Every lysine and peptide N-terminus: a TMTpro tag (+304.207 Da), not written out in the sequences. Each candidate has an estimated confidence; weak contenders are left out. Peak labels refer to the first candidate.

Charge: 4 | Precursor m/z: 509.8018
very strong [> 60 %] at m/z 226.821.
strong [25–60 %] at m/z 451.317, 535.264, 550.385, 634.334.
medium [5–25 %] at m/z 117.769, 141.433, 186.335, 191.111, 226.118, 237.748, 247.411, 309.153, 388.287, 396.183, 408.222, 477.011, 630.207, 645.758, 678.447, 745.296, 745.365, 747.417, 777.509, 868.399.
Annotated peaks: y1 451.317, y2 550.385, y3 678.447, y4 777.509, b2 535.264, b3 634.334, b4 747.417, int. PQ 226.118
Peptide: DDVIVSPQTVQVK (99%)
Chemical formula: C78[13C]14H156N18[15N]4O28
Backbone bonds with an ion: 7 of 12

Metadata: Digestion of the proteins employed trypsin. The mass spectrometer was Orbitrap Fusion Lumos.